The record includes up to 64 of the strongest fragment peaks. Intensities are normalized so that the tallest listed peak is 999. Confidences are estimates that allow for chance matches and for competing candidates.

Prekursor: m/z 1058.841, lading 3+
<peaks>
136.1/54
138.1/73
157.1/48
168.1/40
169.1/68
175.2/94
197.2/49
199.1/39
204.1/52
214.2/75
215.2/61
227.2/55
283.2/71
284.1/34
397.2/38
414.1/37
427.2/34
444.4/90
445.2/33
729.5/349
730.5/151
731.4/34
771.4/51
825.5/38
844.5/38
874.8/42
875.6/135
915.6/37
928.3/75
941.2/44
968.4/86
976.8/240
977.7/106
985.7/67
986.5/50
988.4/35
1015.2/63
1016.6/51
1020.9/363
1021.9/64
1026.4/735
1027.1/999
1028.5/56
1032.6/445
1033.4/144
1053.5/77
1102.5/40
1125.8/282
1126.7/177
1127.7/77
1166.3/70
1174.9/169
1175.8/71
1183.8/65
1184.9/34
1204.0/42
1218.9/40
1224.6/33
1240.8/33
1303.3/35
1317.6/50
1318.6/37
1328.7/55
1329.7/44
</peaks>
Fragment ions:
175.2  y1+
444.4  y4+
729.5  y7+
844.5  y8+
915.6  y9+
1125.8  y11+
1240.8  y12+
825.5  y16++
1166.3  b21++
157.1  y1-H2O+
197.2  b2-NH3+
283.2  b3-H2O+
771.4  b7-H2O+
1102.5  b10-H3PO4+
1328.7  b12-H3PO4+
976.8  b18-H3PO4++
1174.9  b22-H3PO4++
968.4  b17++ or b28-H3PO4+++
1026.4  precursor-H3PO4+++
445.2  y4+ 13C
730.5  y7+ 13C
1126.7  y11+ 13C
1329.7  b12-H3PO4+ 13C
Proposed sequence: RGSMNNEMLS[Phospho]PEVGPVRDPLADGVEVLGR
Certainty: high
Not ruled out: RGS[Phospho]MNNEMLSPEVGPVRDPLADGVEVLGR (very low)
The site of the modification is ambiguous.
Chemical formula: C129H217N40O47PS2 | Matched intensity: 43%

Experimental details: Organism of origin: Mus musculus. The instrument was Orbitrap Fusion Lumos. Fragment tolerance: 0.5 m/z.